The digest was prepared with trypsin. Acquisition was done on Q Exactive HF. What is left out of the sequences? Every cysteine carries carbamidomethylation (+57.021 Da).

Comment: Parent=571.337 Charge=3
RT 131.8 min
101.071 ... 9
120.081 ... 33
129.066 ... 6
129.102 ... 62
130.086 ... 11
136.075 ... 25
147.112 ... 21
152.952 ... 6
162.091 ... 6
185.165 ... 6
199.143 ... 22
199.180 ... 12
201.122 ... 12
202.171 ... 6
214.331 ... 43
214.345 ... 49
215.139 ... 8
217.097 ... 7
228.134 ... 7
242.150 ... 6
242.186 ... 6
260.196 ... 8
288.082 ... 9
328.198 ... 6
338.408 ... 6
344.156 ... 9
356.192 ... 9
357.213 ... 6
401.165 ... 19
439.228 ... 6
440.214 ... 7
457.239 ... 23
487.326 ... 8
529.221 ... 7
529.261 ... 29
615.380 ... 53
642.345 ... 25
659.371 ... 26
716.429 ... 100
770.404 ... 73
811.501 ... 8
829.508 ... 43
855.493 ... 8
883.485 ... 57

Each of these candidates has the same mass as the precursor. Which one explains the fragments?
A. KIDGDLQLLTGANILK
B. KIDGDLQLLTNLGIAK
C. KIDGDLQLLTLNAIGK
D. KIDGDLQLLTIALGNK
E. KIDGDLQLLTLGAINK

A: KIDGDLQLLTGANILK. b and y ions matched to peaks: 12 for A, 10 for B, 10 for C, 10 for D and 10 for E.

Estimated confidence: 99%
Fragment matches: imm. Q 101.071, GA internal 129.066, y1-H2O 129.102, y1-NH3 130.086, y1 147.112, LT internal 215.139, NI internal 228.134, LQ internal 242.150, b2 242.186, y2 260.196, DGD internal 288.082, TGAN internal 344.156, GANI internal 356.192, b3 357.213, IDGD internal 401.165, y4 487.326, b5 529.261, y6 615.380, b6 642.345, y7 716.429, b7 770.404, y8-H2O 811.501, y8 829.508, a8 855.493, b8 883.485